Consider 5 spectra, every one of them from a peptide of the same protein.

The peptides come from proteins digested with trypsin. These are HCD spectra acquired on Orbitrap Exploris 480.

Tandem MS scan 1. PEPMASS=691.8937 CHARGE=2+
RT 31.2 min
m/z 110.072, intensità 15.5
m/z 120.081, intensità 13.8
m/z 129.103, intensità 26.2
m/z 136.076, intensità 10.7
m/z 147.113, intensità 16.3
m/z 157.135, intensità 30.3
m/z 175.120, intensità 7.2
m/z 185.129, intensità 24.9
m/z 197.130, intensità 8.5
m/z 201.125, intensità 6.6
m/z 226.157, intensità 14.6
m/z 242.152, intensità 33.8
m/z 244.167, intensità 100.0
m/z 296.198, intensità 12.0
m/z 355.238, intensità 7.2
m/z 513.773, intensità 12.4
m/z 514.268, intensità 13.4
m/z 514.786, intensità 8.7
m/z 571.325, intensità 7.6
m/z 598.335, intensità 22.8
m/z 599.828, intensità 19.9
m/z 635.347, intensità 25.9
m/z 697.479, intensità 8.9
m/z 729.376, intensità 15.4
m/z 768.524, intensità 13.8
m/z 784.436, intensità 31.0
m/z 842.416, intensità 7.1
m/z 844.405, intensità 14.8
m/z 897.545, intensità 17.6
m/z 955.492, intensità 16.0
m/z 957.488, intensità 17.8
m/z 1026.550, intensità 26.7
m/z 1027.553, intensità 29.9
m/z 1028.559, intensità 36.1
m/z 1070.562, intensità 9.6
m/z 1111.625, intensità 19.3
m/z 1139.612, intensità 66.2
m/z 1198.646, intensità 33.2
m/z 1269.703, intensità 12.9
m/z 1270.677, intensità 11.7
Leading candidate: LAGDEEALRALPK
Reliability: 0.99
Peak identities: [(129.10, "y1-H2O"), (147.11, "y1"), (157.14, "a2"), (185.13, "b2"), (226.16, "y2-H2O"), (242.15, "b3"), (244.17, "y2"), (513.77, "b10²⁺"), (571.33, "y10²⁺"), (599.83, "y11²⁺"), (635.35, "y12²⁺"), (697.48, "y6"), (768.52, "y7"), (897.55, "y8"), (955.49, "b9"), (1111.63, "a11"), (1139.61, "b11"), (1198.65, "y11"), (1269.70, "y12")]

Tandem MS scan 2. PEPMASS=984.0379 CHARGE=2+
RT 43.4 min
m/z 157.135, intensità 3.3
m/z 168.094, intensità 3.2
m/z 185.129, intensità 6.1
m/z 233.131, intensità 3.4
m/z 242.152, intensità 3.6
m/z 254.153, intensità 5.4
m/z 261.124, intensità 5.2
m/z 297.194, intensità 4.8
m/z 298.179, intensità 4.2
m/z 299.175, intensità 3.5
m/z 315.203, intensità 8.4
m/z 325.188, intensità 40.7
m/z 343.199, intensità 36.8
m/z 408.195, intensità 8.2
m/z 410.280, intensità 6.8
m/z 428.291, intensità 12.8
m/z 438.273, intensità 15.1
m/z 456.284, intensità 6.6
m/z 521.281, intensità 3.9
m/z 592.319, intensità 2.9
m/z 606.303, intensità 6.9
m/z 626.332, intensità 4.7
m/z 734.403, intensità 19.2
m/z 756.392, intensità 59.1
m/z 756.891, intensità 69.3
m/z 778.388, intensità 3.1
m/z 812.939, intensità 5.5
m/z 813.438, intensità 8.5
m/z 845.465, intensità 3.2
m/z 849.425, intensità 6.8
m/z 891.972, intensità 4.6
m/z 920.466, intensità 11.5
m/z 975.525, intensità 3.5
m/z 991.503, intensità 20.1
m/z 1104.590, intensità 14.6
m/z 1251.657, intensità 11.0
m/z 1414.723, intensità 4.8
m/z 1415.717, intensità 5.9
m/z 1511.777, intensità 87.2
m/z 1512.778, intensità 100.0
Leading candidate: IAGTIPYFIAADKGGMVSR
Reliability: 0.90
Peak identities: [(157.14, "a2"), (185.13, "b2"), (233.13, "int. PY-CO"), (242.15, "b3"), (261.12, "int. PY"), (315.20, "a4"), (325.19, "b4-H2O"), (343.20, "b4"), (408.20, "int. PYF"), (428.29, "a5"), (438.27, "b5-H2O"), (456.28, "b5"), (521.28, "int. IPYF"), (592.32, "int. PYFIA"), (606.30, "y6"), (626.33, "y12²⁺"), (734.40, "y7"), (756.39, "y14²⁺"), (756.89, "y14²⁺+i"), (812.94, "y15²⁺"), (813.44, "y15²⁺+i"), (845.47, "b8-H2O"), (849.43, "y8"), (891.97, "y17²⁺"), (920.47, "y9"), (975.53, "parent-NH3²⁺"), (991.50, "y10"), (1104.59, "y11"), (1251.66, "y12"), (1414.72, "y13"), (1415.72, "y13+i"), (1511.78, "y14"), (1512.78, "y14+i")]

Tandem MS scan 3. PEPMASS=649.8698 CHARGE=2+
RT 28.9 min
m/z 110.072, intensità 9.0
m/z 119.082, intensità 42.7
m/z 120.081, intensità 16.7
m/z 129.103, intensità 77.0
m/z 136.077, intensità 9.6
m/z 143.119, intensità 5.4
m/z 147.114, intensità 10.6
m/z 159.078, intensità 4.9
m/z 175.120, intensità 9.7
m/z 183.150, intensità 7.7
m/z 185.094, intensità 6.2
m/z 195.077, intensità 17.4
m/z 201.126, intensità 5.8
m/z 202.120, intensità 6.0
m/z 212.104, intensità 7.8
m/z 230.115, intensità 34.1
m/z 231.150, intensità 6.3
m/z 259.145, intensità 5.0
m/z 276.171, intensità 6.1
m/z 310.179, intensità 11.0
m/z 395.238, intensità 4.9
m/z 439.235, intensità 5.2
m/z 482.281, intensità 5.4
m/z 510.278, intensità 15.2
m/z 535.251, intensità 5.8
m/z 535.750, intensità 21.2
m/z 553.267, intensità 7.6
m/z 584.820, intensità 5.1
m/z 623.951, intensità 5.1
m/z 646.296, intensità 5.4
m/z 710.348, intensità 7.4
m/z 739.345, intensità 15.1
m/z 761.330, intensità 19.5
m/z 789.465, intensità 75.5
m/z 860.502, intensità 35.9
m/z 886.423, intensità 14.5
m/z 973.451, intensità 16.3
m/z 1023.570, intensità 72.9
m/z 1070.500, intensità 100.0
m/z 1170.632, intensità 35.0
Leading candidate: KFYAPVFTGIR
Reliability: 0.99
Peak identities: [(120.08, "imm(F)"), (136.08, "imm(Y)"), (175.12, "y1"), (259.15, "b2-NH3"), (276.17, "b2"), (395.24, "y7²⁺"), (439.24, "b3"), (482.28, "a4"), (510.28, "b4"), (789.47, "y7"), (860.50, "y8"), (1023.57, "y9"), (1170.63, "y10")]

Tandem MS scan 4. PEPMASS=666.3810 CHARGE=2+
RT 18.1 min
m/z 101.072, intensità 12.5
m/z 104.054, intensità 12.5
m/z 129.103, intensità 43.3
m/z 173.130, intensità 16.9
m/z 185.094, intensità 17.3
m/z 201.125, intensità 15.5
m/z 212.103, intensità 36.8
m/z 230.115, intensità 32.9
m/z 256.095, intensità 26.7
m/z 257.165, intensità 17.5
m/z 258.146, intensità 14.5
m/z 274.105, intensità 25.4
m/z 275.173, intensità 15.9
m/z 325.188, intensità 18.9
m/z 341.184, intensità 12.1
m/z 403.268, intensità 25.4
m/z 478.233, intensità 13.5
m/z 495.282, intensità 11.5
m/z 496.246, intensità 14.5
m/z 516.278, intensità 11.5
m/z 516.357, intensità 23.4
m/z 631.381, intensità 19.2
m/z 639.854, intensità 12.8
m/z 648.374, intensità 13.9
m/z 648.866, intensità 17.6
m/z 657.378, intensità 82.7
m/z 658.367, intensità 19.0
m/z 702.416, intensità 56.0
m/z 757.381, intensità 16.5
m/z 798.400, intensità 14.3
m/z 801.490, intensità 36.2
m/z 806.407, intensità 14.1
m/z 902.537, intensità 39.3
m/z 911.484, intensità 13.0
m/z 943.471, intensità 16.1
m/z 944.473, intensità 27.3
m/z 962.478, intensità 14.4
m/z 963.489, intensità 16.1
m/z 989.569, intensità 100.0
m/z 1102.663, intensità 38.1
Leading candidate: QTISTVADIKQK
Reliability: 0.99
Peak identities: [(101.07, "a1"), (129.10, "y1-H2O"), (173.13, "int. IS-CO"), (201.13, "int. IS"), (212.10, "b2-H2O"), (230.12, "b2"), (257.17, "y2-H2O"), (258.15, "y2-NH3"), (275.17, "y2"), (325.19, "b3-H2O"), (403.27, "y3"), (495.28, "y9²⁺"), (516.36, "y4"), (631.38, "y5"), (657.38, "parent-H2O²⁺"), (702.42, "y6"), (798.40, "b8-H2O"), (801.49, "y7"), (902.54, "y8"), (911.48, "b9-H2O"), (989.57, "y9"), (1102.66, "y10")]

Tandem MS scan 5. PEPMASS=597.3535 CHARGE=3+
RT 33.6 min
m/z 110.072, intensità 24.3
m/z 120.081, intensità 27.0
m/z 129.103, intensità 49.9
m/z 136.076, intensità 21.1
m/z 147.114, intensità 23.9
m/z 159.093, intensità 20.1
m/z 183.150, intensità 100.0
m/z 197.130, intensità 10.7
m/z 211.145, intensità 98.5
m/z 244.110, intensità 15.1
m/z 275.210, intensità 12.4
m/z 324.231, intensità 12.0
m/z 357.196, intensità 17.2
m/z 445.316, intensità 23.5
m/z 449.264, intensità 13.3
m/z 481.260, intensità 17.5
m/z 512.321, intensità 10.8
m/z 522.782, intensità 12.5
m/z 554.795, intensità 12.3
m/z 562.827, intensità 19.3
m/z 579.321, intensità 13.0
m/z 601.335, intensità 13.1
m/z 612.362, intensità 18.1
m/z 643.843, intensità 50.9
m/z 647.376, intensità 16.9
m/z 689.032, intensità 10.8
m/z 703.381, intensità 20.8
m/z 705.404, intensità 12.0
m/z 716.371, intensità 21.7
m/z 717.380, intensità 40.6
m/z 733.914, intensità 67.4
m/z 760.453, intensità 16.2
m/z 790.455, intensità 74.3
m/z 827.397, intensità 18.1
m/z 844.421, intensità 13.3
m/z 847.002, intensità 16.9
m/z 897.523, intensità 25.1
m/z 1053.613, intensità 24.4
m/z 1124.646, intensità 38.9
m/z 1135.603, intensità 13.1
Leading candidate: PLIGWVAGVHLSDLGKK
Reliability: 0.99
Peak identities: [(110.07, "imm(H)"), (129.10, "y1-H2O"), (147.11, "y1"), (159.09, "imm(W)"), (183.15, "a2"), (211.15, "b2"), (244.11, "int. GW"), (275.21, "y2"), (324.23, "b3"), (357.20, "int. IGW"), (445.32, "y4"), (449.26, "y8²⁺"), (562.83, "y11²⁺"), (612.36, "y12²⁺"), (647.38, "y6"), (705.40, "y13²⁺"), (733.91, "y14²⁺"), (790.46, "y15²⁺"), (847.00, "y16²⁺"), (897.52, "y8"), (1053.61, "y10"), (1124.65, "y11")]

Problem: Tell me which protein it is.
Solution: Uncharacterized protein (C3Y92_01315, A0A4P6HLI5, Solidesulfovibrio carbinolicus).

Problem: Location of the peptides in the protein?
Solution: QTISTVADIKQK (3-14), LAGDEEALRALPK (23-35), IAGTIPYFIAADKGGMVSR (39-57), PLIGWVAGVHLSDLGKK (123-139), KFYAPVFTGIR (245-255).

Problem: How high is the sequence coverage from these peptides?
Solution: 22% coverage, from 72 of 333 residues.